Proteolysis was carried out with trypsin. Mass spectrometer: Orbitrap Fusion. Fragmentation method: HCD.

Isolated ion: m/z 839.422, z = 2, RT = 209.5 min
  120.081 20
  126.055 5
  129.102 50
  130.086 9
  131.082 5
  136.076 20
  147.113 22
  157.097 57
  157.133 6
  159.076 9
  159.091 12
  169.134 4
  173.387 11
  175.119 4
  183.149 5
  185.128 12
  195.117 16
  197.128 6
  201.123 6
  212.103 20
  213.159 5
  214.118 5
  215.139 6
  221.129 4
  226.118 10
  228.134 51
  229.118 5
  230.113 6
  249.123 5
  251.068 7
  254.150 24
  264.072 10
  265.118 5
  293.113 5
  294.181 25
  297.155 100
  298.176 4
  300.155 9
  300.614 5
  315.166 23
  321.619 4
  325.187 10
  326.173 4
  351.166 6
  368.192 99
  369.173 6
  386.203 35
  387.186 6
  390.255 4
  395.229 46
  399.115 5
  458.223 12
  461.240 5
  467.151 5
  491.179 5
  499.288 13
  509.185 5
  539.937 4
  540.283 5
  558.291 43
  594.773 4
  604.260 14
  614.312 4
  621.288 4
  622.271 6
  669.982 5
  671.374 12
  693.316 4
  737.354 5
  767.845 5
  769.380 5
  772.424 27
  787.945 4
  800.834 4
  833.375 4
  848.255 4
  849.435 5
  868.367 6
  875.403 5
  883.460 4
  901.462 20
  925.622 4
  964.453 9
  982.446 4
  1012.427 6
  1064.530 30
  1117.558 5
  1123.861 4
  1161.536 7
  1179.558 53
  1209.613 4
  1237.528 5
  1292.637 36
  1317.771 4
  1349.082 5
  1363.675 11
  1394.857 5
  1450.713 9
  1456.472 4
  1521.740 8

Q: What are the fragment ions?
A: y1 = 147.113, y2 = 294.181, y3 = 395.229, y4 = 558.291, y5 = 671.374, y6 = 772.424, y7 = 901.462, y8 = 1064.530, y9 = 1179.558, y10 = 1292.637, y11 = 1363.675, y12 = 1450.713, y13 = 1521.740, b1 = 157.097, b2 = 228.134, b3 = 315.166, b4 = 386.203, b5 = 499.288, b6 = 614.312, y1-NH3 = 130.086, y4-H2O = 540.283, y7-H2O = 883.460, y9-H2O = 1161.536, b3-H2O = 297.155, b4-H2O = 368.192, a1 = 129.102, internal AS-CO = 131.082, internal AL-CO = 157.133, internal AS = 159.076, internal AL = 185.128, internal TL-H2O = 197.128, internal LD-CO = 201.123, internal ASA-H2O = 212.103, internal TL = 215.139, internal TF-CO = 221.129, internal LD = 229.118, internal ASA = 230.113, internal TF = 249.123, internal YT = 265.118, internal YE = 293.113, internal ALD = 300.155, internal SALD = 387.186, internal DYET = 509.185, imm(F) = 120.081, imm(Y) = 136.076

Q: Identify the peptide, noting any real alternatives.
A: (+43.01)-LASALDYETLYTFK [90%]

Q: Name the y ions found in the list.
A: y1, y2, y3, y4, y5, y6, y7, y8, y9, y10, y11, y12 and y13.

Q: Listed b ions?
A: b1, b2, b3, b4, b5 and b6.

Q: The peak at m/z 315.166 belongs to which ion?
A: That's b3 at m/z 315.166, in other words the first 3 residues (LAS), charge 1+.